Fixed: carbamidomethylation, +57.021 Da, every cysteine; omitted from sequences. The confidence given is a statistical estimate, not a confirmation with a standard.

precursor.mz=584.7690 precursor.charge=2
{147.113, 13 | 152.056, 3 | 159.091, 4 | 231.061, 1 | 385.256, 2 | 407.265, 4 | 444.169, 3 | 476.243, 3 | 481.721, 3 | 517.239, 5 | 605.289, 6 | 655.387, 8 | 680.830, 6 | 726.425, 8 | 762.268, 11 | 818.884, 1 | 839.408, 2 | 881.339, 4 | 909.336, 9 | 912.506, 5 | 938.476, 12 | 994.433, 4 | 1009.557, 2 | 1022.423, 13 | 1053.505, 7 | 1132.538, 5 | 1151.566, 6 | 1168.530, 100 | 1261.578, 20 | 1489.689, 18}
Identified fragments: nothing assigned
Plausible peptides: not identified
Measured neutral mass: 1167.523 Da

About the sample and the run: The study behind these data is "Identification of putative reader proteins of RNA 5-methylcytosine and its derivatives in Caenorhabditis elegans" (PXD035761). The sample derives from Caenorhabditis elegans. Conditions of this sample: material: whole worm lysate, RNA bait pulldown; time: gravid adult; medium: NGM plates with E. coli HB101. Digestion: trypsin. MS used: Q Exactive. Multiply charged fragments may be listed at their singly charged m/z, since the data were charge-deconvoluted.